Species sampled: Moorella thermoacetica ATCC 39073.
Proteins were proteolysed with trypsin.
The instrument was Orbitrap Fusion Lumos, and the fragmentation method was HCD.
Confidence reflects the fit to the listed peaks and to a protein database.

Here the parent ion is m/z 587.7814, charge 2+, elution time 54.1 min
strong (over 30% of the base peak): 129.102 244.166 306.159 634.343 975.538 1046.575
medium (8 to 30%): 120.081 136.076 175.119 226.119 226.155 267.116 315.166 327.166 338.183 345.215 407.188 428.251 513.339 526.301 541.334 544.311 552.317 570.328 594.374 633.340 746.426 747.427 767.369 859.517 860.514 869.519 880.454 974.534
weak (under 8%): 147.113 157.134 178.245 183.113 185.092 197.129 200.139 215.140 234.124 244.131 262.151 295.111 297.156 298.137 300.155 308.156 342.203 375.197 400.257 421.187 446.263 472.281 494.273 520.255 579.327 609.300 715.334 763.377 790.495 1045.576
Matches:
  MYITVNYDR (0.90)
Modifications: none
Precursor error: -0.5 ppm
Bond coverage: 3 of 8
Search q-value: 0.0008
Observed mass: 1173.548 Da
Residues whose order the peaks leave open: M1-Y2, T4-D8
Annotated peaks: {"136.076": "Imm-Y", "175.119": "y1+", "267.116": "a2+", "295.111": "b2+", "767.369": "y6+", "880.454": "y7+"}
Probably co-isolated: KADLILVDMR (2+, m/z 587.34): b2+ 200.139, y2+ 306.159, b3+ 315.166, y3+ 421.187, b4+ 428.251, y4+ 520.255, b5+ 541.334, y5+ 633.340, y6+ 746.426, y8+ 974.534, y9+ 1045.576